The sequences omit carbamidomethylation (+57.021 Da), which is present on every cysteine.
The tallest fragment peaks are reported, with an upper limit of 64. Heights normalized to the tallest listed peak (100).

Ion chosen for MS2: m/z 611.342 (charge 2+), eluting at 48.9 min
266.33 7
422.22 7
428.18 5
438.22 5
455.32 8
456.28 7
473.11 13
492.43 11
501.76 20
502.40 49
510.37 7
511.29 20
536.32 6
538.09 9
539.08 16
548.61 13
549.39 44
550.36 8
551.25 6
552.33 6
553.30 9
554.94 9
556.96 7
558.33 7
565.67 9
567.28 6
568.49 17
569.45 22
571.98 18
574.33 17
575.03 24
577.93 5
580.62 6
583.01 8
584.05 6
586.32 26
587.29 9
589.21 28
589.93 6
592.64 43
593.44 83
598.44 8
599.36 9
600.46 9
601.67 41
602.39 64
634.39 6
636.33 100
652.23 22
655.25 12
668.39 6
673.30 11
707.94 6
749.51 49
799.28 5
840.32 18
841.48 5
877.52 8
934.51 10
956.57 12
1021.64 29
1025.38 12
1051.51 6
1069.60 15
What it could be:
- LSSGQISGPEIK(+6.02)	confident
Modified residues: a heavy SILAC label on K12; Molecular formula: C46[13C]6H90N14O19; Monoisotopic mass: 1220.6708 Da; Matched intensity: 46%; Bonds covered: 10 of 11; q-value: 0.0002; Organism: Mus musculus; Order taken from the database: P9-E10
Peak identities:
266.33 7 y2
422.22 7 unknown
428.18 5 unknown
438.22 5 unknown
455.32 8 b5-18
456.28 7 unknown
473.11 13 unknown
492.43 11 y4
501.76 20 unknown
502.40 49 y10-18^2+
510.37 7 unknown
511.29 20 y10^2+
536.32 6 unknown
538.09 9 unknown
539.08 16 unknown
548.61 13 unknown
549.39 44 y5
550.36 8 y5 isotope
551.25 6 unknown
552.33 6 unknown
553.30 9 unknown
554.94 9 y11^2+
556.96 7 unknown
558.33 7 a6
565.67 9 unknown
567.28 6 unknown
568.49 17 unknown
569.45 22 unknown
571.98 18 unknown
574.33 17 unknown
575.03 24 unknown
577.93 5 unknown
580.62 6 unknown
583.01 8 unknown
584.05 6 unknown
586.32 26 b6
587.29 9 b6 isotope
589.21 28 unknown
589.93 6 unknown
592.64 43 unknown
593.44 83 unknown
598.44 8 unknown
599.36 9 unknown
600.46 9 unknown
601.67 41 unknown
602.39 64 parent-18^2+
634.39 6 unknown
636.33 100 y6
652.23 22 unknown
655.25 12 unknown
668.39 6 unknown
673.30 11 b7
707.94 6 unknown
749.51 49 y7
799.28 5 unknown
840.32 18 unknown
841.48 5 unknown
877.52 8 y8
934.51 10 y9
956.57 12 b10
1021.64 29 y10
1025.38 12 unknown
1051.51 6 b11-18
1069.60 15 b11

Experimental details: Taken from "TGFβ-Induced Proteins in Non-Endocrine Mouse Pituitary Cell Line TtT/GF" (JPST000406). This one is from Mus musculus. Enzymatic digestion was performed using trypsin. Run on LTQ Orbitrap. Fragments were measured at unit resolution, so match them within 0.5 m/z.